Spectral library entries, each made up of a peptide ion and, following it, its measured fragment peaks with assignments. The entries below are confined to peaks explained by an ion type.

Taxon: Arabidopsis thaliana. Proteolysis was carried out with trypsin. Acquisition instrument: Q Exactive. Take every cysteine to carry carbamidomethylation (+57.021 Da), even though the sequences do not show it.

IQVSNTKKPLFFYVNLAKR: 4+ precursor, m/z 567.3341
432.2541/16% <y7^2>,
487.3298/18% <y4>,
579.3269/9% <y9^2>,
584.3480/9% <y5-NH3>,
601.3789/95% <y5>,
642.7062/47% <y16^3>,
675.7342/100% <y17^3>,
684.3978/28% <y11^2>,
700.4460/65% <y6>,
718.4122/31% <y18^3>,
748.4417/20% <y12^2>,
863.5109/78% <y7>,
963.5500/27% <y16^2>,
1010.5755/67% <y8>,
1157.6547/45% <y9>,
1367.7836/60% <y11>
Match confidence: confident, 99%

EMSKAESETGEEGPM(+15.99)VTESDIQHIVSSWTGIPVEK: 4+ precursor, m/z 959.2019
472.2808/53% <y4>,
529.2416/5% <b5-H2O>,
547.2578/4% <b5>,
642.3852/9% <y6>,
658.2869/8% <b6-H2O>,
676.2980/9% <b6>,
743.4323/10% <y7>,
745.3193/4% <b7-H2O>,
763.3289/4% <b7>,
782.4148/3% <y14-NH3^2>,
796.3208/3% <b15-H2O^2>,
805.3190/4% <b15^2>,
823.7510/49% <y22^3>,
842.7561/11% <y23^3>,
847.4675/4% <y15^2>,
864.3833/2% <a8>,
874.3657/8% <b8-H2O>,
892.3720/10% <b8>,
929.5162/8% <y8>,
948.5001/20% <y17^2>,
975.4115/9% <b9-H2O>,
993.4222/9% <b9>,
1004.0142/5% <y18-H2O^2>,
1013.0205/29% <y18^2>,
1016.5465/12% <y9>,
1032.4326/7% <b10-H2O>,
1050.4446/12% <b10>,
1054.5400/7% <y19-H2O^2>,
1063.5449/100% <y19^2>,
1103.5748/43% <y10>,
1113.0792/57% <y20^2>,
1161.4751/13% <b11-H2O>,
1179.4839/25% <b11>,
1186.5959/19% <y21^2>,
1202.6445/68% <y11>,
1231.6351/13% <y23-CH4SO^2>,
1235.1230/47% <y22^2>,
1263.6354/42% <y23^2>,
1290.5195/17% <b12-H2O>,
1308.5276/43% <b12>,
1315.7334/24% <y12>,
1319.1469/7% <y24-H2O^2>,
1328.1490/15% <y24^2>,
1347.5446/23% <b13-H2O>,
1365.5527/45% <b13>,
1452.7893/25% <y13>,
1580.8447/12% <y14>
Match confidence: confident, 99%